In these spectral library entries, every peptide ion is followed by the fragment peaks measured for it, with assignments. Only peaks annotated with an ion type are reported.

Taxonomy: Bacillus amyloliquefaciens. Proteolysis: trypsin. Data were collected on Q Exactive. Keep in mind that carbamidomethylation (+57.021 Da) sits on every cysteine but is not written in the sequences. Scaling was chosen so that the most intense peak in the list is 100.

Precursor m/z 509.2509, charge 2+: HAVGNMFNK
104.053 14 M immonium
110.072 100 H immonium
120.081 51 F immonium
129.103 56 y1-H2O
130.087 21 y1-NH3
147.113 21 y1
181.109 28 a2
209.104 55 b2
244.128 5 y2-NH3
261.157 24 y2
271.140 5 int. VGN
290.162 18 b3-H2O
303.111 5 int. GNM
308.172 6 b3
365.193 4 b4
408.226 13 y3
479.237 33 b5
593.249 4 b6-NH3
610.277 29 b6
710.325 5 y6
757.340 7 b7
809.388 15 y7
880.431 16 y8
Match confidence: 0.99